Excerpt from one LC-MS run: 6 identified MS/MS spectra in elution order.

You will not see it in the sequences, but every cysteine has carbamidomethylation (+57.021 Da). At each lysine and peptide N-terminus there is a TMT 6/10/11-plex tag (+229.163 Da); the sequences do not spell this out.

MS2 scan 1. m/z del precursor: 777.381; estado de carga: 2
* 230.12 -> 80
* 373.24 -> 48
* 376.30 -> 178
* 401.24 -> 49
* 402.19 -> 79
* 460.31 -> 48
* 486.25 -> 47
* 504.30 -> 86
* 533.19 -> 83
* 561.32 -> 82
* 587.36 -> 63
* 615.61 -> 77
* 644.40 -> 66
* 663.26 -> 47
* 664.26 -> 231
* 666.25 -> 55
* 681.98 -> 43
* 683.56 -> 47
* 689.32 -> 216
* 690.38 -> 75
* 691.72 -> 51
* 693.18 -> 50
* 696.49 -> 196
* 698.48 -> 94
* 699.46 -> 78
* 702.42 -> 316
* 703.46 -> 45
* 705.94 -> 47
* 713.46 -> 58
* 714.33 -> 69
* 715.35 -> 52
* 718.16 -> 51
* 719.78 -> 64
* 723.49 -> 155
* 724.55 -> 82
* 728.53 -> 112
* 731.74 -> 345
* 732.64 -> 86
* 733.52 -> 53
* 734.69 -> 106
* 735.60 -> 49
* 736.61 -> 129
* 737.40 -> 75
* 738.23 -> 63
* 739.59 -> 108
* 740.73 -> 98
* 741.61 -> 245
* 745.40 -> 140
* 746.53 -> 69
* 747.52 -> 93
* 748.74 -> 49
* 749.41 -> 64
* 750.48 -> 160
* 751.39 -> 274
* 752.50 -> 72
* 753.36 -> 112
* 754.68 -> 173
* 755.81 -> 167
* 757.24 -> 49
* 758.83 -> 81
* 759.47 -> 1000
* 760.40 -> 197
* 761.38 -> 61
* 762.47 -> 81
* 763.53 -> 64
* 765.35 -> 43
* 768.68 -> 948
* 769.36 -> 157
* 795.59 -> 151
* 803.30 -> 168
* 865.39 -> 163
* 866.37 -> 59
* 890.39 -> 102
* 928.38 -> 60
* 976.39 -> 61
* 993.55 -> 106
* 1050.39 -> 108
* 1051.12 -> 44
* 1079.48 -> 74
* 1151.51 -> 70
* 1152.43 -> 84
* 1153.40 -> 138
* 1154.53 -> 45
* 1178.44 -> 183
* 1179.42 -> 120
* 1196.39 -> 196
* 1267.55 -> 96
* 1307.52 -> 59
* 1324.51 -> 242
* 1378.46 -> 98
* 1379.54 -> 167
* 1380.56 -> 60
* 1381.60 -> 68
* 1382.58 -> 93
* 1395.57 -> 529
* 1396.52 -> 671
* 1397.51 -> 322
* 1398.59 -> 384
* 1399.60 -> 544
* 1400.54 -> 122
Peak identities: 373.24: a2, 376.30: y1 or y4++, 401.24: b2, 486.25: y2-H2O, 504.30: y2, 533.19: a3, 561.32: b3, 664.26: y3, 689.32: b4, 690.38: b4 M+1, 751.39: y4, 752.50: y4 M+1, 768.68: precursor-H2O++, 803.30: b5, 865.39: y5, 866.37: y5 M+1, 890.39: b6, 976.39: y6-NH3, 993.55: y6, 1050.39: b7, 1153.40: y7, 1154.53: y7 M+1, 1178.44: b8, 1179.42: b8 M+1, 1267.55: y8
Suggested sequence: GNCQNSCQK
ID confidence: 0.99
Next best: none
PTMs: only the fixed ones
Explained intensity: 27%
Cleavages seen: 8 of 8
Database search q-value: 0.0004
Taxon: Mus musculus
Precursor neutral mass: 1552.747 Da

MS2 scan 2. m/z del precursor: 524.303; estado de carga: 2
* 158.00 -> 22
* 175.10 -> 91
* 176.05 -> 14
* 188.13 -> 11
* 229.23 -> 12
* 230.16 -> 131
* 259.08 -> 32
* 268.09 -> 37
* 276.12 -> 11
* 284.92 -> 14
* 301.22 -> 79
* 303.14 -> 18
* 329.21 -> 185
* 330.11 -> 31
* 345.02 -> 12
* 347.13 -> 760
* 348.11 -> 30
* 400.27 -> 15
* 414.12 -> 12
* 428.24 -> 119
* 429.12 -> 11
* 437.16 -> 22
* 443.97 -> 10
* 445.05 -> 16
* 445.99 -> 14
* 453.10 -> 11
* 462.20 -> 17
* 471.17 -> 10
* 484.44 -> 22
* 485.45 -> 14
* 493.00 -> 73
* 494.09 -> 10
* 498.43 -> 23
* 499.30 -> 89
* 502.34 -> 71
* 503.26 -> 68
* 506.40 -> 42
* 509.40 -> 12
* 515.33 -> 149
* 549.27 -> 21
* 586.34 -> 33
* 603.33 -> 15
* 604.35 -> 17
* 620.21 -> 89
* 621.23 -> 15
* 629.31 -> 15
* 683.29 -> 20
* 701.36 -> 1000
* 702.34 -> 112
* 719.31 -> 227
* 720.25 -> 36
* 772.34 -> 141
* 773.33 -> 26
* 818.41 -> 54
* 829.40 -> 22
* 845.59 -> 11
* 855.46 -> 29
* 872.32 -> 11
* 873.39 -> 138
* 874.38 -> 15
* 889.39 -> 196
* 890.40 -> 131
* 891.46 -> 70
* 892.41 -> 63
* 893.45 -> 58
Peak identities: 158.00: y1-NH3, 175.10: y1, 259.08: y2-NH3, 301.22: a1, 329.21: b1, 347.13: y3, 428.24: b2, 429.12: b2 M+1, 499.30: b3, 515.33: precursor-H2O++, 549.27: y5, 586.34: b4, 620.21: y6, 621.23: y6 M+1, 701.36: b5, 702.34: b5 M+1, 719.31: y7, 720.25: y7 M+1, 772.34: b6, 773.33: b6 M+1, 855.46: b7-H2O, 873.39: b7, 874.38: b7 M+1
Suggested sequence: VVASDATR
ID confidence: 0.99
Next best: none
PTMs: only the fixed ones
Explained intensity: 70%
Cleavages seen: 7 of 7
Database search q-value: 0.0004
Taxon: Mus musculus
Precursor neutral mass: 1046.591 Da

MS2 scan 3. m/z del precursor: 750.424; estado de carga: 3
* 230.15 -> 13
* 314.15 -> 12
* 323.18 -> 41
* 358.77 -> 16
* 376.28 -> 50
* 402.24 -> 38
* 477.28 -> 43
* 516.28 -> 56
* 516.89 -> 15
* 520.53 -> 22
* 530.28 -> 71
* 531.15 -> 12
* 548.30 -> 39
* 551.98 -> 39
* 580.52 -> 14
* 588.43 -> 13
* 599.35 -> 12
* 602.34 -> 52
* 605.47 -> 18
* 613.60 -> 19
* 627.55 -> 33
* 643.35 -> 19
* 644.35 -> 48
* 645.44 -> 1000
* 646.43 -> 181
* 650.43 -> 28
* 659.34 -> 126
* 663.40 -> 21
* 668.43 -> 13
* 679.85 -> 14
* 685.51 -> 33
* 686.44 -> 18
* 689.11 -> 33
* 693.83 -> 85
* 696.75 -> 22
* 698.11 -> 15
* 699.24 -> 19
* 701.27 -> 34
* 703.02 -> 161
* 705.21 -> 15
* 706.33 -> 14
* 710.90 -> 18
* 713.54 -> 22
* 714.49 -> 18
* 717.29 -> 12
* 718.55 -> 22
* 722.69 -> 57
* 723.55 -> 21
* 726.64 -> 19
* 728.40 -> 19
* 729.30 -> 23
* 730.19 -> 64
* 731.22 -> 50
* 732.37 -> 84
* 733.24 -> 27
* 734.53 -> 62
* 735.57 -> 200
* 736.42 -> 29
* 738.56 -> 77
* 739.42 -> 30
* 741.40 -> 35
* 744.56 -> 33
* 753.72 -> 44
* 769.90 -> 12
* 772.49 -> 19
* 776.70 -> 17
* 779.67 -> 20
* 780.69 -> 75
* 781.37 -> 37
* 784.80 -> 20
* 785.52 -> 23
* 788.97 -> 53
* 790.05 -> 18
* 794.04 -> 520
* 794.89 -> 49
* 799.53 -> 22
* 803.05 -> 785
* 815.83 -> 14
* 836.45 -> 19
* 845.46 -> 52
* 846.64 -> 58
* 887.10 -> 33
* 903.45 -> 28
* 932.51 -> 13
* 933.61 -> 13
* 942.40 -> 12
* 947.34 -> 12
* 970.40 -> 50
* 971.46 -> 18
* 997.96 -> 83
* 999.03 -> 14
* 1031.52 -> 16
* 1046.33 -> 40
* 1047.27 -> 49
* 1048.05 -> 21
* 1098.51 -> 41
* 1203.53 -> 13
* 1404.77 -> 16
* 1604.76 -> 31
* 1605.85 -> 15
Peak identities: 323.18: y4++, 376.28: y1, 477.28: y2, 516.28: b5++, 530.28: y3-H2O, 531.15: y3-H2O M+1, 548.30: y3, 551.98: b6++, 602.34: b7++, 645.44: y4, 646.43: y4 M+1, 659.34: b8++, 693.83: b9-H2O++ or y12-H2O++, 703.02: y12++ or b9++, 794.04: b11-H2O++, 803.05: b11++, 887.10: b13++, 1604.76: b11, 1605.85: b11 M+1
Suggested sequence: KEEGEATNSTVPATK
ID confidence: 0.99
Next best: none
PTMs: only the fixed ones
Explained intensity: 57%
Cleavages seen: 8 of 14
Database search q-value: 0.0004
Taxon: Mus musculus
Precursor neutral mass: 2248.250 Da

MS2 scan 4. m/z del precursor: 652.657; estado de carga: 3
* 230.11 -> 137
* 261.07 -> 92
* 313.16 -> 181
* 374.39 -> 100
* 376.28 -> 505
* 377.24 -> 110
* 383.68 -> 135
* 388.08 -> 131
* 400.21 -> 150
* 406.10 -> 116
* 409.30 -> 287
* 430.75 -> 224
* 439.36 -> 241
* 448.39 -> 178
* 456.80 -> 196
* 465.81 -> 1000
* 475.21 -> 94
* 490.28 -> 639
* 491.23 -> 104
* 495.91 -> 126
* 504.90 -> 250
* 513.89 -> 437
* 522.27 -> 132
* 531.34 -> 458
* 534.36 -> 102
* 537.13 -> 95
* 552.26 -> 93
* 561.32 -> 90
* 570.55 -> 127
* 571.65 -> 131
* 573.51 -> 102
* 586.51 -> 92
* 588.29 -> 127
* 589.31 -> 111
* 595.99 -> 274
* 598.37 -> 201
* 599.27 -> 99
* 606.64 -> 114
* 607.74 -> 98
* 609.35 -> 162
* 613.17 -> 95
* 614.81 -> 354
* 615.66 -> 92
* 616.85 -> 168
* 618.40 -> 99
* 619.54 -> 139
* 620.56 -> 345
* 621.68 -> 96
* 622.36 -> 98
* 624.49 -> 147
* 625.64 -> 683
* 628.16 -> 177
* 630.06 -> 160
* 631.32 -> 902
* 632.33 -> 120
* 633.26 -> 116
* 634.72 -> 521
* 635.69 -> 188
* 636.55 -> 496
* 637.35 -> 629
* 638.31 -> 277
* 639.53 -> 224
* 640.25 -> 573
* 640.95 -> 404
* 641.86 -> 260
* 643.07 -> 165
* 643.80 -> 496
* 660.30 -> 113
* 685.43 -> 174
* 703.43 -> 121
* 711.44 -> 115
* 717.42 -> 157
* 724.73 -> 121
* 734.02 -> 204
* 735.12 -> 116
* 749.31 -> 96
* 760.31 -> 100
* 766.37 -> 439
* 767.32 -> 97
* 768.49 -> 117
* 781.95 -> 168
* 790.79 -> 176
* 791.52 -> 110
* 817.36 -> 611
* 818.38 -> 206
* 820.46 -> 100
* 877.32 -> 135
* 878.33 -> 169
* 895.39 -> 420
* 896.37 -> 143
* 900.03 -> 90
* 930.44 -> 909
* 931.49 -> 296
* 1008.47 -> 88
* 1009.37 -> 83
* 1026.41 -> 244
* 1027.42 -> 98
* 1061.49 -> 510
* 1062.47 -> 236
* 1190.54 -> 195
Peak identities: 376.28: y1, 377.24: y1 M+1, 409.30: b9++, 448.39: y5++, 465.81: b10++, 475.21: b3, 490.28: y2, 491.23: y2 M+1, 513.89: y6++, 531.34: b11++, 595.99: b12++, 637.35: y3, 638.31: y3 M+1, 660.30: b13++, 734.02: b14++, 749.31: y4-NH3, 760.31: b8, 766.37: y4, 767.32: y4 M+1, 790.79: b15++, 817.36: b9, 818.38: b9 M+1, 895.39: y5, 896.37: y5 M+1, 930.44: b10, 931.49: b10 M+1, 1008.47: y6-H2O, 1026.41: y6, 1027.42: y6 M+1, 1061.49: b11, 1062.47: b11 M+1, 1190.54: b12
Suggested sequence: ASSGGGGGGLMEEM[Oxidation]NK
ID confidence: 0.99
Next best: none
PTMs: oxidation on M14
Explained intensity: 44%
Cleavages seen: 9 of 15
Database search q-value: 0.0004
Taxon: Mus musculus
Precursor neutral mass: 1954.949 Da

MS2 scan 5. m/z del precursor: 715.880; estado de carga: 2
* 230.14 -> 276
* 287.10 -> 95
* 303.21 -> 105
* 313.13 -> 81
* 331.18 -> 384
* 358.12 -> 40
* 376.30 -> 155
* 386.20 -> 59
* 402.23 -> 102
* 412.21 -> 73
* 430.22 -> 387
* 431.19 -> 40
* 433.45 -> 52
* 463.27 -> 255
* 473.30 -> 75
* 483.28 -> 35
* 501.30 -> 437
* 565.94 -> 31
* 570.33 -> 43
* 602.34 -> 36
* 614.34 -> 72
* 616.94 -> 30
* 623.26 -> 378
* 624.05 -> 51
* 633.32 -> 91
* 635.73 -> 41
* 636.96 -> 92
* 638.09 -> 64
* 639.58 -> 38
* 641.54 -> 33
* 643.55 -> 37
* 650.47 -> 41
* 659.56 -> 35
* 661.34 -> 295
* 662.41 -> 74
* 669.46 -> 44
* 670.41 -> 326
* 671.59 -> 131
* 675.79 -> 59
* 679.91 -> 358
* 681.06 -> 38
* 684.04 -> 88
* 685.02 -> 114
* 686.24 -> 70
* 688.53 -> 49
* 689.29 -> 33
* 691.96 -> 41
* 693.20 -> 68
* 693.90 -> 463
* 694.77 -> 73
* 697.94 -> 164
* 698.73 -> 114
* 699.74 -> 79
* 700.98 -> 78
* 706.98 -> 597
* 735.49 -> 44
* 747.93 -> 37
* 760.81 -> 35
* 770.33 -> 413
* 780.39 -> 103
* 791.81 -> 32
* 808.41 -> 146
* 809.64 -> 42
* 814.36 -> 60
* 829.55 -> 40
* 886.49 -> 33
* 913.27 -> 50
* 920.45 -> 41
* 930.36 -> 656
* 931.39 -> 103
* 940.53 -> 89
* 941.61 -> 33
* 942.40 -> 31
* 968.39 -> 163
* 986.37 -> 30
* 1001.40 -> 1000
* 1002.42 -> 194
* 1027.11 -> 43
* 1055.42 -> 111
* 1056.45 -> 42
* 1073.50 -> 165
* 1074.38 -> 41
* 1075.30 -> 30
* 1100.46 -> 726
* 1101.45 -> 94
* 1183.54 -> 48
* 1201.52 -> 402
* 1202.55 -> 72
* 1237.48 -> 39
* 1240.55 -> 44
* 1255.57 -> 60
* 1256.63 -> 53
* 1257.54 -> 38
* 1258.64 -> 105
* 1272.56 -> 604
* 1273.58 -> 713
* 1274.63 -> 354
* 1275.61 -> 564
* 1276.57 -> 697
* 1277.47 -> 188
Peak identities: 303.21: a1, 331.18: b1, 358.12: y1-H2O, 376.30: y1, 402.23: a2, 412.21: b2-H2O, 430.22: b2, 431.19: b2 M+1, 463.27: y2, 473.30: a3, 483.28: b3-H2O, 501.30: b3, 623.26: y3, 633.32: a4, 661.34: b4, 662.41: b4 M+1, 706.98: precursor-H2O++, 770.33: y4, 780.39: a5, 808.41: b5, 930.36: y5, 931.39: y5 M+1, 968.39: b6, 1001.40: y6, 1002.42: y6 M+1, 1055.42: b7, 1056.45: b7 M+1, 1100.46: y7, 1101.45: y7 M+1
Suggested sequence: TVACFCSK
ID confidence: 0.99
Next best: none
PTMs: only the fixed ones
Explained intensity: 46%
Cleavages seen: 7 of 7
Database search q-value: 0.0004
Taxon: Mus musculus
Precursor neutral mass: 1429.745 Da

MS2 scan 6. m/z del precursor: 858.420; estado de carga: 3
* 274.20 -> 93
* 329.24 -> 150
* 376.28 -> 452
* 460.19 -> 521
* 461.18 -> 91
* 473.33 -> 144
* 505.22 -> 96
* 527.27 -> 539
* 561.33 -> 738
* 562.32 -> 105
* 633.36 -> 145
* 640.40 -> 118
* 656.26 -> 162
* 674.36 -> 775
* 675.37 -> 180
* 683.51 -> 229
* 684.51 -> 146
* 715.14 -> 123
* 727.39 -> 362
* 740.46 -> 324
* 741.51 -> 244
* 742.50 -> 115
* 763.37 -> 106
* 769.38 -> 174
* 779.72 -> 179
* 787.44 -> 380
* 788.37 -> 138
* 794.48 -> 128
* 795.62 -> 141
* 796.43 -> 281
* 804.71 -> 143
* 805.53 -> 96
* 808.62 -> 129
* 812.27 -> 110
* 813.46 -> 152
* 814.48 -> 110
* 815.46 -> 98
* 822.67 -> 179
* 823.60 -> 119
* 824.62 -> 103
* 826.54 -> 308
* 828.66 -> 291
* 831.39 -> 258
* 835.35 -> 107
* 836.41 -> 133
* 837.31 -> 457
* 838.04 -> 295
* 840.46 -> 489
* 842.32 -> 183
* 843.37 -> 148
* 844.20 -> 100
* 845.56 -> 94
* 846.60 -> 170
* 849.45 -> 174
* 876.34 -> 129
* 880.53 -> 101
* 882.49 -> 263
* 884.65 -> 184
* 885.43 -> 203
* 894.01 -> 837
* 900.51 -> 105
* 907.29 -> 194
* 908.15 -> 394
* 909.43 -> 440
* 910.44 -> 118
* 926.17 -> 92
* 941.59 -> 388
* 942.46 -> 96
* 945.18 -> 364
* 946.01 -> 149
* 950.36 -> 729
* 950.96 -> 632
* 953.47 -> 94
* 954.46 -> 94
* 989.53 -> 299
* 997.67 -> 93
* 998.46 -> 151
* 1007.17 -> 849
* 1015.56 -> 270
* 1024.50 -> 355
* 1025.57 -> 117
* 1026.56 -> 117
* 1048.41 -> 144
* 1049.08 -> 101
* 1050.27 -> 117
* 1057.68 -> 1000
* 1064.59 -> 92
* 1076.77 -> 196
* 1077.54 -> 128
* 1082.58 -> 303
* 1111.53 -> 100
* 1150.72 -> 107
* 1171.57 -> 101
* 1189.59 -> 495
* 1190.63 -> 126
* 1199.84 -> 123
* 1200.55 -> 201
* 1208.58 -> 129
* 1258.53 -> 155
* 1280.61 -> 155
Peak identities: 274.20: y2, 460.19: y4, 461.18: y4 M+1, 505.22: b2, 561.33: y5, 562.32: y5 M+1, 633.36: b3, 674.36: y6, 675.37: y6 M+1, 779.72: b11++, 787.44: y7, 788.37: y7 M+1, 796.43: b4, 837.31: b12++, 882.49: y8-H2O, 894.01: b13++, 900.51: y8, 909.43: b5, 910.44: b5 M+1, 941.59: b14-H2O++, 950.36: b14++, 1007.17: b15++, 1015.56: y9, 1024.50: b6, 1025.57: b6 M+1, 1057.68: b16++, 1111.53: b7, 1150.72: b18++, 1258.53: b8
Suggested sequence: QM[Oxidation]QYLDSM[Oxidation]NGEDLLLTGEVR
ID confidence: 0.99
Next best: none
PTMs: oxidation on M2 and oxidation on M8
Explained intensity: 43%
Cleavages seen: 14 of 19
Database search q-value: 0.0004
Taxon: Mus musculus
Precursor neutral mass: 2572.238 Da

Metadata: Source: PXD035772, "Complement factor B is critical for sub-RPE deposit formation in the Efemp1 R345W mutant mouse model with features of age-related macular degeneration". The sample material stems from Mus musculus. Protein digestion was performed with trypsin. These are CID spectra acquired on Orbitrap Fusion Lumos. Fragment masses are of low resolution, good to about 0.5 m/z.